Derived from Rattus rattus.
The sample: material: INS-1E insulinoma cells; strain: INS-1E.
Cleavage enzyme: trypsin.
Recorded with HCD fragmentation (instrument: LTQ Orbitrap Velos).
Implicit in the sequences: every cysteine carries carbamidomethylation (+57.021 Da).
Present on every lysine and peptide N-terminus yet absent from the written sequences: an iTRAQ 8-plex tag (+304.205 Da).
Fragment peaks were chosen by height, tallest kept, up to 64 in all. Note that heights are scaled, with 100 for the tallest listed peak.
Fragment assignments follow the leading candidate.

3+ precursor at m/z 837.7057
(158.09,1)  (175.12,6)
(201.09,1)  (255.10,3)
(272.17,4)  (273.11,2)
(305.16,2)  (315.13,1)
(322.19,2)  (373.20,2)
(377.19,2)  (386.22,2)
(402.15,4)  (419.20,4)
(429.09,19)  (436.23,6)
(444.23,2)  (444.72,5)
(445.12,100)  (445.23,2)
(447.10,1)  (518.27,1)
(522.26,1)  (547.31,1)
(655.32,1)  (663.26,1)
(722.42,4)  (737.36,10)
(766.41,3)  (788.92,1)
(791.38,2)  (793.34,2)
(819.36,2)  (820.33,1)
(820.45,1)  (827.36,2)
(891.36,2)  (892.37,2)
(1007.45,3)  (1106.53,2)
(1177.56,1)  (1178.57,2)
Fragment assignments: 175.12 y1; 272.17 y2; 1007.45 b6; 827.36 y8-CH4SO; 386.22 y3; 1178.57 b8 13C; 1106.53 b7; 791.38 b4; 891.36 y8; 1177.56 b8; 158.09 y1-NH3; 655.32 y6-CH4SO; 547.31 b2
ID: NQEDSEVAPSCVGDM[Oxidation]ADNPR
Assignment confidence: high
Lower-ranked matches: -
Molecular formula: C92[13C]7H159N30[15N]O41S2
Calculated mass: 2510.0956 Da
Mass error: -0.1 ppm
Share of listed intensity explained: 13%
Backbone bonds with an ion: 9 of 19
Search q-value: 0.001
Measured neutral mass: 2510.095 Da
Stretches of unproven order: N1-Q2, E3-D4, S5-E6, P9-V12, G13-D17